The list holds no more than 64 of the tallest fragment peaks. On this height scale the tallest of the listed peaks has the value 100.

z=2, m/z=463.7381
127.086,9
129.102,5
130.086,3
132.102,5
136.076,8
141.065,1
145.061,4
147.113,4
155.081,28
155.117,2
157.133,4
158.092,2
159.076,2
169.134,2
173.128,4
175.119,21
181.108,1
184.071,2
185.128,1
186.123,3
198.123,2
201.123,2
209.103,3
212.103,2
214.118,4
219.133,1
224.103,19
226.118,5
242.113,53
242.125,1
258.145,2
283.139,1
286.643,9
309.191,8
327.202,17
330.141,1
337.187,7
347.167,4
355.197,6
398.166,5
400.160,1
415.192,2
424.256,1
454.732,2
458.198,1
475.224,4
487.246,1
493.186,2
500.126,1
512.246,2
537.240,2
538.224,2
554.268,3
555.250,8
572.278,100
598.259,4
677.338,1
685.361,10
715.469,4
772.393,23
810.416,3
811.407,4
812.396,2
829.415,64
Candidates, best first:
* PGSLPQGDR (confidence 99%)
Calculated mass: 925.4617 Da
Error: -0.1 ppm
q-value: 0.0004
Residues the ladder does not order: G7-D8
Fragment matches:
* 175.119 = y1
* 347.167 = y3
* 475.224 = y4
* 572.278 = y5
* 286.643 = y5²⁺
* 685.361 = y6
* 772.393 = y7
* 829.415 = y8
* 155.081 = b2
* 242.113 = b3
* 355.197 = b4
* 158.092 = y1-NH3
* 330.141 = y3-NH3
* 458.198 = y4-NH3
* 554.268 = y5-H2O
* 555.250 = y5-NH3
* 811.407 = y8-H2O
* 812.396 = y8-NH3
* 224.103 = b3-H2O
* 337.187 = b4-H2O
* 127.086 = a2
* 214.118 = a3
* 327.202 = a4
* 454.732 = p-H2O²⁺
* 145.061 = int GS
* 173.128 = int SL-CO
* 198.123 = int PQ-CO
* 201.123 = int SL
* 226.118 = int PQ
* 258.145 = int GSL
* 283.139 = int PQG
* 398.166 = int PQGD

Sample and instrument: The sample material stems from Marchantia polymorpha. Enzyme: trypsin. Note that the data were acquired on Orbitrap Exploris 480 with HCD fragmentation.